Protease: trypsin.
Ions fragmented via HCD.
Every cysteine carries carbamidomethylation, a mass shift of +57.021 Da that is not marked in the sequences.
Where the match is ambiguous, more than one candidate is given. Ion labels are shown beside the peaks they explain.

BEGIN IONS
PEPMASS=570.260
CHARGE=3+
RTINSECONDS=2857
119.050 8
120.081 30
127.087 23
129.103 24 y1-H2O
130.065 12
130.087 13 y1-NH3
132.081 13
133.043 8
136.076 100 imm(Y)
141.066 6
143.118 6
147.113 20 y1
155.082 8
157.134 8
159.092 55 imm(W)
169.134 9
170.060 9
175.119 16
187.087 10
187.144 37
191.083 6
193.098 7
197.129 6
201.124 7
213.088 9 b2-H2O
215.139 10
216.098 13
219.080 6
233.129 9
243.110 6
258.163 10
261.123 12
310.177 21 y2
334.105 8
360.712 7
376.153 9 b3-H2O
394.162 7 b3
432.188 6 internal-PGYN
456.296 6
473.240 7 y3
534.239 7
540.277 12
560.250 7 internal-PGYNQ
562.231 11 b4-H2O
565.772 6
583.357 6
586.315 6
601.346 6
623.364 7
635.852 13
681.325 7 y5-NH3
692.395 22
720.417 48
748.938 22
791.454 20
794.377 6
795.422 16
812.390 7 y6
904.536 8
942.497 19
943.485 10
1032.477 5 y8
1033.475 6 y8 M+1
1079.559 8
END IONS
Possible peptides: {"ETYWPGYNQPYYK": "99%"}
Mods: none
Chemical formula: C83H105N17O23
Calculated mass: 1707.7569 Da
Share of listed intensity explained: 36%
Backbone bonds with an ion: 6 of 12
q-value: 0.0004
Neutral mass: 1707.758 Da
Order taken from the database: E1-Y3, W4-P5, G6-Y7, N8-P10